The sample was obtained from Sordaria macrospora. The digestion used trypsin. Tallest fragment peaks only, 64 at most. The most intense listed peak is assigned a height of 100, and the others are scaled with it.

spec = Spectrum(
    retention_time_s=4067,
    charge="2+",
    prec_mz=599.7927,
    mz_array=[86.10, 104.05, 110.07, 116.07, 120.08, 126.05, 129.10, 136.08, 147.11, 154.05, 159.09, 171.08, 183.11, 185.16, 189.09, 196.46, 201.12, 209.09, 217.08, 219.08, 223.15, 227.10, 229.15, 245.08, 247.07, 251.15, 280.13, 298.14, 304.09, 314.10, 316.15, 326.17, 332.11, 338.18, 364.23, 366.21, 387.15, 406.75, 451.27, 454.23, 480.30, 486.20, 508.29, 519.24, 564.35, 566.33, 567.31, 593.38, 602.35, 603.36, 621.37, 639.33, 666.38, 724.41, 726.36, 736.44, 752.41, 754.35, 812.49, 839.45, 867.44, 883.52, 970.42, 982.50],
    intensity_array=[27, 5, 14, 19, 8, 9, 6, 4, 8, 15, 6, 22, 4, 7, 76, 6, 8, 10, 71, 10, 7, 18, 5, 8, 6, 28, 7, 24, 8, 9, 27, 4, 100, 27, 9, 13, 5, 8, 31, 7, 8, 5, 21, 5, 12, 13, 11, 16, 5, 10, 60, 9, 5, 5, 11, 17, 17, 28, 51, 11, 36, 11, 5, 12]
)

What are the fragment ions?
116.07 -> y1; 229.15 -> y2; 366.21 -> y3; 566.33 -> y5; 736.44 -> y7; 982.50 -> y9; 217.08 -> b2; 332.11 -> b3; 970.42 -> b9; 314.10 -> b3-18; 189.09 -> a2; 304.09 -> internal-DMG; 338.18 -> internal-SLH; 364.23 -> internal-LHL; 451.27 -> internal-LSLH; 86.10 -> imm L/I; 104.05 -> imm M; 110.07 -> imm H

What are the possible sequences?
SEDMGLSLHLP (secure)

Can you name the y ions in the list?
y1, y2, y3, y5, y7 and y9.

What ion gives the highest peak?
m/z 332.11 is identified as b3, representing the first 3 residues (SED), charge 1+.

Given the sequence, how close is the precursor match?
The calculated m/z equals 599.7923; accordingly, the error equals +0.7 ppm.